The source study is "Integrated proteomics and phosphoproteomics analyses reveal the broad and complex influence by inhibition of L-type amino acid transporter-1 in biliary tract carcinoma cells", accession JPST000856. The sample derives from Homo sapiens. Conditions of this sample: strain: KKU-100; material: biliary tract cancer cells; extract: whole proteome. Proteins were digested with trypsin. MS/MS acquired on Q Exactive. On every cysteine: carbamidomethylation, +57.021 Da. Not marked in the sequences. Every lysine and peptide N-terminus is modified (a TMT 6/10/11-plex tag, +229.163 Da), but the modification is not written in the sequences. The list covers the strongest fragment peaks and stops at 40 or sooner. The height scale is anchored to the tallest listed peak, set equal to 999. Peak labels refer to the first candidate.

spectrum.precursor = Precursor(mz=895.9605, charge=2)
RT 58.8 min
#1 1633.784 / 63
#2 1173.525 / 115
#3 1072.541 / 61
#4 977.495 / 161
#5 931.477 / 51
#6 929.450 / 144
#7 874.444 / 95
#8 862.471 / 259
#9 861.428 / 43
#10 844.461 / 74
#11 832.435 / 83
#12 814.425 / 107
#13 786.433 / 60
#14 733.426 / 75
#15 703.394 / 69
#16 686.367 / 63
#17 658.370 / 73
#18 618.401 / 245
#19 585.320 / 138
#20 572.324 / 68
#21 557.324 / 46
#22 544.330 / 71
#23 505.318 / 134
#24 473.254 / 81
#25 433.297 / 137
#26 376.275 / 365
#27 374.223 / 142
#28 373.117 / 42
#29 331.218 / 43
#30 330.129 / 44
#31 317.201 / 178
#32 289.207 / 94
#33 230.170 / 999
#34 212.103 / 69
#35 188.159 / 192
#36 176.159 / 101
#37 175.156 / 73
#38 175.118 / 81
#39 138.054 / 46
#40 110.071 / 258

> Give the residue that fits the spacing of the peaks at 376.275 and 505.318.
The observed gap, 129.043, agrees with the residue mass of glutamate (E), 129.043.

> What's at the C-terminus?
K, lysine.

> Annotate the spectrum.
y1 +K (376.275); y2 +E (505.318); y3 +I (618.401); y4 +D (733.426); y5 +E (862.471); y6 +N[Deamidated] (977.495); b1 +S (317.201); b2 +G (374.223); b4 +PN (585.320); b5 +T (686.367); b6 +Q (814.425); b7 +N[Deamidated] (929.450); b9 +ED (1173.525); y5-18 (844.461); a1 (289.207); a4 (557.324); a5 (658.370); a6 (786.433); int PN (212.103); whole tag (230.170)

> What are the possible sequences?
SGPNTQN[Deamidated]EDIEK
Estimated confidence: confident
Alternatives: -